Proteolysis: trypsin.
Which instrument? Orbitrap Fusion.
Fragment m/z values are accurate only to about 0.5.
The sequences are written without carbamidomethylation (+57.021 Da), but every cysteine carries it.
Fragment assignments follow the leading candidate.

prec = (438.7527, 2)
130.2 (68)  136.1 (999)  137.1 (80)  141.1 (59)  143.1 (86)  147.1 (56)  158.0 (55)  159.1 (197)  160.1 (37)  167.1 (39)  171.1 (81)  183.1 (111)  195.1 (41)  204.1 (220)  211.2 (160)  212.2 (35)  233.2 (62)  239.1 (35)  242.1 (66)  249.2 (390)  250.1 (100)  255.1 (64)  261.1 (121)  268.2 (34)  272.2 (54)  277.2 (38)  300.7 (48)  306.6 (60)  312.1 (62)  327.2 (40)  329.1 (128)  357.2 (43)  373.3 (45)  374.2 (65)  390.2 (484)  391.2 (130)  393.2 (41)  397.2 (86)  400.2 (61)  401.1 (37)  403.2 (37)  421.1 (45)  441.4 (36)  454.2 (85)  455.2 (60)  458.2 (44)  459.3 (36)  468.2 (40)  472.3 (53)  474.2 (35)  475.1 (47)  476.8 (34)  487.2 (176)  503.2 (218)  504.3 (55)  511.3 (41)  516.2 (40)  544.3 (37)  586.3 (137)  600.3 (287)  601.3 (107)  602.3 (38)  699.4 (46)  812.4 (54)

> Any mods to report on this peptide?
No, none to report.

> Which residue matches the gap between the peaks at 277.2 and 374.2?
Gap: 97.0 | Match: proline (P) | Residue mass: 97.1

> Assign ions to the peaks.
m/z 147.1: y1
m/z 204.1: y2
m/z 390.2: y3
m/z 503.2: y4
m/z 600.3: y5
m/z 300.7: y5^2
m/z 277.2: b2
m/z 374.2: b3
m/z 487.2: b4
m/z 249.2: a2
m/z 159.1: imm. W
m/z 391.2: y3+i
m/z 504.3: y4+i
m/z 601.3: y5+i

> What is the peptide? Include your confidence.
YLPLWGK, probability 99%

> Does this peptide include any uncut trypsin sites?
Missed cleavages: none.

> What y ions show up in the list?
y1, y2, y3, y4 and y5.

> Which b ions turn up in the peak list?
b2, b3 and b4.

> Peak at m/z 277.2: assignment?
That's b2 at m/z 277.2, in other words the first 2 residues (YL), charge 1+.